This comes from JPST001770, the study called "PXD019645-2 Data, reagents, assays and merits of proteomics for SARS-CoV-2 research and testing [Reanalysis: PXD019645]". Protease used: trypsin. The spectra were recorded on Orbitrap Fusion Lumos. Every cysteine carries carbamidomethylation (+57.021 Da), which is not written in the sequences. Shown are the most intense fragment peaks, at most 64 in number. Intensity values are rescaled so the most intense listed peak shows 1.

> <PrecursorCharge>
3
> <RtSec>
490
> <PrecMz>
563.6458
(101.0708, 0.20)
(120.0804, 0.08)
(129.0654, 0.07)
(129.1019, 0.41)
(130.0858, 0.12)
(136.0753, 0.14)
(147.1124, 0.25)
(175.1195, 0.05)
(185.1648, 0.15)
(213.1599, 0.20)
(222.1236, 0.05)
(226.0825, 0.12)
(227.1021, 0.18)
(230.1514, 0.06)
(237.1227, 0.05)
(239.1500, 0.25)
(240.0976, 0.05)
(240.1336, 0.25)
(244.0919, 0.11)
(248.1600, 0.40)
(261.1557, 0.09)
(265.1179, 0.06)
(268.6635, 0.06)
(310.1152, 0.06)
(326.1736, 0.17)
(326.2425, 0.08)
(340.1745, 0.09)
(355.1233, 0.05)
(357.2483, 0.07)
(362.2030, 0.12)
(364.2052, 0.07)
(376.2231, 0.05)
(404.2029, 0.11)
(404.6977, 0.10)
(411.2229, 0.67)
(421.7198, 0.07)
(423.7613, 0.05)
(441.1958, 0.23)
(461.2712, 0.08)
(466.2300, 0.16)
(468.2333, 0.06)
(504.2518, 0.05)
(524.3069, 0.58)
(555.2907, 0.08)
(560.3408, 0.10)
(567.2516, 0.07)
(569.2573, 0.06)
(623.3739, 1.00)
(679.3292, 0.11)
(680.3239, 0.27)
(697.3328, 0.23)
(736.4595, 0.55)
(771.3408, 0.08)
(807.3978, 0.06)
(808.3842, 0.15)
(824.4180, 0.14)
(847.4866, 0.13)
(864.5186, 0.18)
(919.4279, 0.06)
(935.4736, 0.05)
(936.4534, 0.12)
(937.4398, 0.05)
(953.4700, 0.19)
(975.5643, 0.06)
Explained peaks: y1 147.1124 | y2 248.1600 | y3 411.2229 | y4 524.3069 | y5 623.3739 | y6 736.4595 | y7 864.5186 | b8 953.4700 | y1-H2O 129.1019 | y1-NH3 130.0858 | y2-H2O 230.1514 | y7-NH3 847.4866 | y7-H2O²⁺ 423.7613 | b2-H2O 239.1500 | b2-NH3 240.1336 | b2-H2O²⁺ 120.0804 | b4-NH3 466.2300 | b6-NH3 680.3239 | b6-H2O²⁺ 340.1745 | b7-H2O 807.3978 | b7-NH3 808.3842 | b7-H2O²⁺ 404.2029 | b7-NH3²⁺ 404.6977 | b8-H2O²⁺ 468.2333 | a1 101.0708 | int(IV-CO) 185.1648 | int(IV) 213.1599 | int(PE) 227.1021 | int(YT-CO) 237.1227 | int(DQ) 244.0919 | int(YT) 265.1179 | int(IVI) 326.2425 | int(VIY) 376.2231 | int(PEVD) 441.1958 | int(PEVDQ) 569.2573 | imm Y 136.0753
Interpretation: QKPEVDQQIVIYTK
Confidence: 99%
Precursor mass error: +0.6 ppm
Bond coverage: 7 of 13
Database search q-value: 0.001
Neutral mass: 1687.916 Da
Order taken from the database: Q1-Q7